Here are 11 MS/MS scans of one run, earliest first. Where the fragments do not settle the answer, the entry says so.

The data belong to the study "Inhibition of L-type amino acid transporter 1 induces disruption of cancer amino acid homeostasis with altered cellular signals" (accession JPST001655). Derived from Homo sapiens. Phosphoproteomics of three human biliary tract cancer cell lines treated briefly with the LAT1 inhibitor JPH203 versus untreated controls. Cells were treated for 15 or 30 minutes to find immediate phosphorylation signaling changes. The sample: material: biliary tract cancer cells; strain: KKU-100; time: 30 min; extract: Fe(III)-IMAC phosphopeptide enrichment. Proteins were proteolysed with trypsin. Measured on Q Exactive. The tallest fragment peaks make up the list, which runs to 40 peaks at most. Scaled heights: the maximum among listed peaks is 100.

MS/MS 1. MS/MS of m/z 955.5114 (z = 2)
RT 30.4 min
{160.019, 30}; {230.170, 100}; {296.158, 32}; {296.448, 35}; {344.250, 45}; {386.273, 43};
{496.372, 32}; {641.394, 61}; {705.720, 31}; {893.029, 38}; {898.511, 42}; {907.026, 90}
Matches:
#1 (+229.16)-RRS(+79.97)PPPGPDGHAK(+229.16), possible
Labelled peaks: {"y4": 641.394, "b1": 386.273, "whole tag": 230.170}

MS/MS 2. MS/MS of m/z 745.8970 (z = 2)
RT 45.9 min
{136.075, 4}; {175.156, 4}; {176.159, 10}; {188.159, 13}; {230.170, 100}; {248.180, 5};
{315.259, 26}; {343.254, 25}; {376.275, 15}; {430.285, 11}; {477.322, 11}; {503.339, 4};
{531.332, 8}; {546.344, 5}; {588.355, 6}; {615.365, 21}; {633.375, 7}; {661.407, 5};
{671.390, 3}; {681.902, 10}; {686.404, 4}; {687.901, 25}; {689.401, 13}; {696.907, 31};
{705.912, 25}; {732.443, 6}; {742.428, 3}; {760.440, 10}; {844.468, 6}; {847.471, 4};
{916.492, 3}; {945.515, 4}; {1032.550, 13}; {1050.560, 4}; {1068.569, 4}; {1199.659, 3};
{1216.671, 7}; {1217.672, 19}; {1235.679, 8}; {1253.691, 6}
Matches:
#1 (+229.16)-ISTGTASS(+79.97)TK(+229.16), probable
Theoretical neutral mass: 1489.7795 Da; Intensity explained: 61%; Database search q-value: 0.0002; Protein: Cytospin-A (SPECC1L, Q69YQ0)
Labelled peaks: {"y1": 376.275, "y2": 477.322, "b1": 343.254, "b2": 430.285, "b3": 531.332, "b4": 588.355, "b5": 689.401, "b6": 760.440, "b7": 847.471, "y3-H3PO4": 546.344, "y4-H3PO4": 633.375, "y9-H3PO4": 1050.560, "b5-H2O": 671.390, "b6-H2O": 742.428, "b8-H3PO4": 916.492, "a1": 315.259, "a3": 503.339, "a5": 661.407, "a6": 732.443, "prec-H3PO4 2+": 696.907, "whole tag": 230.170}

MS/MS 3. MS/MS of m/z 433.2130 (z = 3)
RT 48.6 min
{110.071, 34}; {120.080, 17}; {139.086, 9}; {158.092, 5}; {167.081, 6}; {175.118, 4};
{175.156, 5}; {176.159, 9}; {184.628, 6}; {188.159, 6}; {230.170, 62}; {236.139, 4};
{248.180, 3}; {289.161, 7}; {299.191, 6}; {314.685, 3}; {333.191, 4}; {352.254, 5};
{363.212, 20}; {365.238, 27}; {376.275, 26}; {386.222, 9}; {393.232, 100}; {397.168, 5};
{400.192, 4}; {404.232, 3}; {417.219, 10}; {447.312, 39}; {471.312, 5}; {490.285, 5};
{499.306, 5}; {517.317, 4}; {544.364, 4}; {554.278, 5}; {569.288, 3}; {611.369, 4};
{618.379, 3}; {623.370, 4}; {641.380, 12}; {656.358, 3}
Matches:
#1 (+229.16)-S(+79.97)SLFHQGGR, probable
#2 (+229.16)-SS(+79.97)LFHQGGR, unlikely
Theoretical neutral mass: 1296.6179 Da; Intensity explained: 34%; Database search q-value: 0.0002; Protein: Nucleoporin Nup43 (NUP43, Q8NFH3)
Labelled peaks for the leading candidate: {"y1": 175.118, "y3": 289.161, "y4": 417.219, "y5": 554.278, "b1": 397.168, "y1-NH3": 158.092, "y4-NH3": 400.192, "b2-H3PO4": 386.222, "b3-H3PO4": 499.306, "a3": 569.288, "immonium H": 110.071, "immonium F": 120.080, "whole tag": 230.170}

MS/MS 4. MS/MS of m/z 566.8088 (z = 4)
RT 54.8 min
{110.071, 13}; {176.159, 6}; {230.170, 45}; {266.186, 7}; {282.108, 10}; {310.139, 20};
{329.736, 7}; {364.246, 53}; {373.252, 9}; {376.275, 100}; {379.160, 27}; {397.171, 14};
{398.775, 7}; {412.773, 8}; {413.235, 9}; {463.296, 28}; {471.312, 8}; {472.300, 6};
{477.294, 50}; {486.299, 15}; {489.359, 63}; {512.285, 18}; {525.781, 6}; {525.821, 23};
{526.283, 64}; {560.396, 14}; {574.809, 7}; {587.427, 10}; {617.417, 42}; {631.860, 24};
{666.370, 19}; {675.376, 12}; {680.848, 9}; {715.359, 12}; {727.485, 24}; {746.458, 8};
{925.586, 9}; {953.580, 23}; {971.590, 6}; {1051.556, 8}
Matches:
#1 (+229.16)-K(+229.16)AS(+79.97)PEPPDSAEGALK(+229.16), confident
Theoretical neutral mass: 2263.2070 Da; Intensity explained: 77%; Protein: Probable E3 ubiquitin-protein ligase IRF2BPL (IRF2BPL, Q9H1B7)
Labelled peaks: {"y1": 376.275, "y2": 489.359, "y3": 560.396, "y4": 617.417, "y5": 746.458, "b1": 587.427, "b2 2+": 329.736, "b3 2+": 413.235, "b5": 1051.556, "b5 2+": 526.283, "b6 2+": 574.809, "b8 2+": 680.848, "b3-H3PO4": 727.485, "b3-H3PO4 2+": 364.246, "b4-H3PO4 2+": 412.773, "b5-H3PO4": 953.580, "b5-H3PO4 2+": 477.294, "b6-H3PO4 2+": 525.821, "b8-H3PO4 2+": 631.860, "b9-H3PO4 2+": 675.376, "b9-H2O 2+": 715.359, "internal PPD": 310.139, "internal PPDS": 397.171, "whole tag": 230.170}

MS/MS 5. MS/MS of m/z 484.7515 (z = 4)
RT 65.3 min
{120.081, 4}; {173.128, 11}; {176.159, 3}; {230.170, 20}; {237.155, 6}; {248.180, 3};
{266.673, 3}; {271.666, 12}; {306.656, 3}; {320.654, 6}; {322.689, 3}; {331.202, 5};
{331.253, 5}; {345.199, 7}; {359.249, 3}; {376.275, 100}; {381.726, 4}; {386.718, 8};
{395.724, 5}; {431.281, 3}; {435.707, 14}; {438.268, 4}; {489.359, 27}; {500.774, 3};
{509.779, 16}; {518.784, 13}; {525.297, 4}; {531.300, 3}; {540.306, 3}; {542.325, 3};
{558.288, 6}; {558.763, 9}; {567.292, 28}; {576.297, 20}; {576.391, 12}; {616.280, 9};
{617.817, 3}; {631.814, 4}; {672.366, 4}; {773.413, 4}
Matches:
#1 (+229.16)-SRS(+79.97)FTLDDESLK(+229.16), likely
#2 (+229.16)-S(+79.97)RSFTLDDESLK(+229.16), unlikely
Protein: Proline and serine-rich protein 2 (PROSER2, Q86WR7)
Labelled peaks for the leading candidate: {"y1": 376.275, "y2": 489.359, "y3": 576.391, "b2 2+": 237.155, "b3 2+": 320.654, "b7 2+": 558.763, "b8 2+": 616.280, "y1-NH3": 359.249, "b3-H3PO4": 542.325, "b3-H3PO4 2+": 271.666, "b4-H3PO4 2+": 345.199, "b5-H3PO4 2+": 395.724, "b5-H2O 2+": 435.707, "b7-H3PO4 2+": 509.779, "b8-H3PO4 2+": 567.292, "b9-H3PO4 2+": 631.814, "immonium F": 120.081, "whole tag": 230.170}

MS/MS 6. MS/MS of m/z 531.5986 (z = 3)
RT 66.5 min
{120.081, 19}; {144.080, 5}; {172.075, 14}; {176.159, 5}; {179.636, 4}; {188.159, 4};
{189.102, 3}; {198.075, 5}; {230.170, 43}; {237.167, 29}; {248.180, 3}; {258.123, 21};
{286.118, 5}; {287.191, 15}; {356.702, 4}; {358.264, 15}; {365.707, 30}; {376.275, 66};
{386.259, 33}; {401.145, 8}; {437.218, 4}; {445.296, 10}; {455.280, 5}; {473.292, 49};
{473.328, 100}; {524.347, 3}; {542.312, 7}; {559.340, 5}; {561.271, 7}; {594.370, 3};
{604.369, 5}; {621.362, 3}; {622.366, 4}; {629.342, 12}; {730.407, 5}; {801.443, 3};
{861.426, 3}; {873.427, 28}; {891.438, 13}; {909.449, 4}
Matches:
#1 (+229.16)-GVSSS(+79.97)FDMPK(+229.16), likely
#2 (+229.16)-GVSS(+79.97)SFDMPK(+229.16), unlikely
#3 (+229.16)-GVS(+79.97)SSFDMPK(+229.16), unlikely
Protein: FYVE, RhoGEF and PH domain-containing protein 6 (FGD6, Q6ZV73)
Labelled peaks for the leading candidate: {"y1": 376.275, "y2": 473.328, "y2 2+": 237.167, "y3": 604.369, "b1": 287.191, "b2": 386.259, "b3": 473.292, "b3-H2O": 455.280, "b4-H2O": 542.312, "b5-H3PO4": 629.342, "b7-H3PO4": 891.438, "a2": 358.264, "a3": 445.296, "immonium F": 120.081, "whole tag": 230.170}

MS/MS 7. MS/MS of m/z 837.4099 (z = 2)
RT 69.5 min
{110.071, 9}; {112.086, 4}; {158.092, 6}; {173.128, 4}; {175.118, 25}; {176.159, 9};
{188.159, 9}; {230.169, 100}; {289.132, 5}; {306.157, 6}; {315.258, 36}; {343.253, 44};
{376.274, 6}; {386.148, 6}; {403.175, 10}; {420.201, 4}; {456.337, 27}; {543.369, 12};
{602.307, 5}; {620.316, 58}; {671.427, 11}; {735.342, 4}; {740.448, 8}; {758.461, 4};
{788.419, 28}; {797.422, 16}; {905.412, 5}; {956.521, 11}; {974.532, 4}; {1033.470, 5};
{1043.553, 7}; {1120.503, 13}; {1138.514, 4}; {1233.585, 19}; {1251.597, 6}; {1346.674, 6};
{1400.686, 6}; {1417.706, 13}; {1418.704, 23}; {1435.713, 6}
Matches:
#1 (+229.16)-ILSQST(+79.97)DSLNMR, possible
#2 (+229.16)-ILSQS(+79.97)TDSLNMR, unlikely
#3 (+229.16)-ILSQSTDS(+79.97)LNMR, unlikely
Protein: Rho guanine nucleotide exchange factor 2 (ARHGEF2, Q92974)
Labelled peaks for the leading candidate: {"y1": 175.118, "y2": 306.157, "y3": 420.201, "y5": 620.316, "y6": 735.342, "b1": 343.253, "b2": 456.337, "b3": 543.369, "b4": 671.427, "b5": 758.461, "y1-NH3": 158.092, "y2-NH3": 289.132, "y3-NH3": 403.175, "y5-H2O": 602.307, "y8-H3PO4": 905.412, "y9-H3PO4": 1033.470, "y10-H3PO4": 1120.503, "y11-H3PO4": 1233.585, "b5-H2O": 740.448, "b7-H3PO4": 956.521, "b8-H3PO4": 1043.553, "a1": 315.258, "prec-H3PO4 2+": 788.419, "immonium R-NH3": 112.086, "whole tag": 230.169}

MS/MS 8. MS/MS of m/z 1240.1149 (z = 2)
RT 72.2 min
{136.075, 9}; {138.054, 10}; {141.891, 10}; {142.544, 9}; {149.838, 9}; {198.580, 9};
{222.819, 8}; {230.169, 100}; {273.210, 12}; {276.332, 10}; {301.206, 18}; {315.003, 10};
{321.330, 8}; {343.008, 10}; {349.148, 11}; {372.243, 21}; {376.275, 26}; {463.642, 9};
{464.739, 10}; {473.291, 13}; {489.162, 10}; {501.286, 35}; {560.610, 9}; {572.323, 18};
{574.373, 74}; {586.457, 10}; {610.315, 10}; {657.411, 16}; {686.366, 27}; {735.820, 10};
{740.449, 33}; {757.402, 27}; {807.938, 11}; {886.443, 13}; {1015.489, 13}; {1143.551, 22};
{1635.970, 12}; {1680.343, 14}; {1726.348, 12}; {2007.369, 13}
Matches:
#1 (+229.16)-AAEAGGAEEQYGFLTT(+79.97)PTK(+229.16), probable
Theoretical neutral mass: 2478.2085 Da; Intensity explained: 64%; Protein: Microtubule-associated protein 1B (MAP1B, P46821)
Labelled peaks: {"y1": 376.275, "y3": 574.373, "b1": 301.206, "b2": 372.243, "b3": 501.286, "b4": 572.323, "b6": 686.366, "b7": 757.402, "b8": 886.443, "b9": 1015.489, "b10": 1143.551, "y4-H3PO4": 657.411, "a1": 273.210, "a3": 473.291, "internal QYG": 349.148, "immonium Y": 136.075, "whole tag": 230.169}

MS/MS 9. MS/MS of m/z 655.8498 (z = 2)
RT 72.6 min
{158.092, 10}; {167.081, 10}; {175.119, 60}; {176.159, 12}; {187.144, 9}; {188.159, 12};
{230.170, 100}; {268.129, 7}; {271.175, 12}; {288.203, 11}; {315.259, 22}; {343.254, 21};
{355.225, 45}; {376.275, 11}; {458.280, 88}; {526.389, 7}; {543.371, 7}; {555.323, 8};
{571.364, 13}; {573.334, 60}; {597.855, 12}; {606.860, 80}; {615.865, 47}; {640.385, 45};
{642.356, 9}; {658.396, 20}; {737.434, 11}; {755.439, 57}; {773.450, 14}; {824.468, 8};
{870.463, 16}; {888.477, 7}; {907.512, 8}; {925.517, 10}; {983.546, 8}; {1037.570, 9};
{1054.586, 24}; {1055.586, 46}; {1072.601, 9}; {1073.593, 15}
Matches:
#1 (+229.16)-IDIS(+79.97)PSTLR, confident
Theoretical neutral mass: 1309.6846 Da; Intensity explained: 66%; Protein: Bcl-2-associated transcription factor 1 (BCLAF1, Q9NYF8)
Labelled peaks: {"y1": 175.119, "y2": 288.203, "y5": 573.334, "b1": 343.254, "b2": 458.280, "b3": 571.364, "y1-NH3": 158.092, "y2-NH3": 271.175, "y5-H2O": 555.323, "y6-H3PO4": 642.356, "y7-H3PO4": 755.439, "y8-H3PO4": 870.463, "b4-H3PO4": 640.385, "b5-H3PO4": 737.434, "b6-H3PO4": 824.468, "b7-H3PO4": 925.517, "a1": 315.259, "a3": 543.371, "prec-H3PO4 2+": 606.860, "whole tag": 230.170}

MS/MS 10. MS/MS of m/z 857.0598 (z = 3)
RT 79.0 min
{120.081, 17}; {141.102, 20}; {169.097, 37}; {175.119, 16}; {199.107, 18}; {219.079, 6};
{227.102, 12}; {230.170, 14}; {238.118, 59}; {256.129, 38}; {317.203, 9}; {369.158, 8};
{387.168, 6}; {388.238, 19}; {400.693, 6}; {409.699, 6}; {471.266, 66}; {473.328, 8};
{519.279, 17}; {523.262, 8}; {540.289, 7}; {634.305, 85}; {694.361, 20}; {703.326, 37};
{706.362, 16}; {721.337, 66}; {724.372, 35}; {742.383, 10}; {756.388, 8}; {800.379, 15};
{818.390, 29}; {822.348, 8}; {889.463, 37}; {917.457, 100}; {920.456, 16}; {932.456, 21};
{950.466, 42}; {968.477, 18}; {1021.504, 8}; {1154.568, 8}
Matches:
#1 (+229.16)-SAMDSPVPASMFAPEPSS(+79.97)PGAAR, probable
Theoretical neutral mass: 2568.1593 Da; Intensity explained: 85%; Protein: GTP-binding protein 1 (GTPBP1, O00178)
Labelled peaks: {"y1": 175.119, "y5": 471.266, "y8": 822.348, "b1": 317.203, "b2": 388.238, "b3": 519.279, "b4": 634.305, "b5": 721.337, "b6": 818.390, "b7": 917.457, "y6-H3PO4": 540.289, "y8-H3PO4": 724.372, "y10-H3PO4": 950.466, "y11-H3PO4": 1021.504, "b5-H2O": 703.326, "b6-H2O": 800.379, "b10-H2O": 1154.568, "a7": 889.463, "internal PA-CO": 141.102, "internal PA": 169.097, "internal PE-CO": 199.107, "internal SM": 219.079, "internal PE": 227.102, "internal PAS-H2O": 238.118, "internal PAS": 256.129, "internal PASM": 387.168, "immonium F": 120.081, "whole tag": 230.170}

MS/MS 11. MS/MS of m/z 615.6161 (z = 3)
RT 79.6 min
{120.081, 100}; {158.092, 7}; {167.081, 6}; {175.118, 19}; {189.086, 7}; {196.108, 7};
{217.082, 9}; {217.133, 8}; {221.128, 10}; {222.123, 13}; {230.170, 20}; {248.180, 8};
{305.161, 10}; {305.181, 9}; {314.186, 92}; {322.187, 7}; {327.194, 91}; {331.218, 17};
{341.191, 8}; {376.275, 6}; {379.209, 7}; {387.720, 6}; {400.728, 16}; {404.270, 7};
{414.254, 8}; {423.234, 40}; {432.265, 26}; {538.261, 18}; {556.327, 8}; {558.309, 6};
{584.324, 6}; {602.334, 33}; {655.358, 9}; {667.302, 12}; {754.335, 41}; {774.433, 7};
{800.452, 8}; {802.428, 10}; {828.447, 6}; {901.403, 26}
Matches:
#1 (+229.16)-TTTS(+79.97)PFFSEDTFR, likely
#2 (+229.16)-TTT(+79.97)SPFFSEDTFR, unlikely
Protein: Zinc finger protein 827 (ZNF827, Q17R98)
Labelled peaks for the leading candidate: {"y1": 175.118, "y2": 322.187, "y3": 423.234, "y4": 538.261, "y5": 667.302, "y6": 754.335, "y7": 901.403, "b1": 331.218, "b2": 432.265, "y1-NH3": 158.092, "y2-NH3": 305.161, "b2-H2O": 414.254, "b4-H3PO4": 602.334, "a2": 404.270, "internal SE-CO": 189.086, "internal SE": 217.082, "immonium F": 120.081, "whole tag": 230.170}